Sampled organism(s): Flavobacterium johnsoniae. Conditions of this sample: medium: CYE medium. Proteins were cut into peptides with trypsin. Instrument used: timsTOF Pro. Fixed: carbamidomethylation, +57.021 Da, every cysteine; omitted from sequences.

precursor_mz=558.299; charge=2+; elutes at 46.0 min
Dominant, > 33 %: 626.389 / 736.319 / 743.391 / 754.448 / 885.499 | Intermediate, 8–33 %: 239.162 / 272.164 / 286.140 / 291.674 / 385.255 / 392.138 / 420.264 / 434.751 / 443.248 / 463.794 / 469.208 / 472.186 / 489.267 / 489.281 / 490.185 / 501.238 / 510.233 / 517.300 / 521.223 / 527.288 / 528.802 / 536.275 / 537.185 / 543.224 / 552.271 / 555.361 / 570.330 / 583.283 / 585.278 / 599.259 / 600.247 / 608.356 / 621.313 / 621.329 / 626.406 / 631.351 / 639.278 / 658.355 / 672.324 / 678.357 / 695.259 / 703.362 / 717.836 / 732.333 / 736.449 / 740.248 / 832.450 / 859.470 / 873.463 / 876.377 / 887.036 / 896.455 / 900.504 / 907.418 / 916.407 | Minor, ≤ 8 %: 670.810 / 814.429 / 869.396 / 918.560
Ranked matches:
1. ETMQAGLLPR (firm)
Molecular formula: C47H82N14O15S | Theoretical neutral mass: 1114.5805 Da | Cleavages seen: 5 of 9 | Neutral mass: 1114.583 Da | Residues whose order the peaks leave open: E1-T2, G6-L7, L8-R10
Peak labels:
* 385.255 = y(3)
* 555.361 = y(5)
* 626.406 = y(6)
* 754.448 = y(7)
* 885.499 = y(8)
* 443.248 = y(8)^2
* 472.186 = b(4)-H2O
* 543.224 = b(5)-H2O
* 600.247 = b(6)-H2O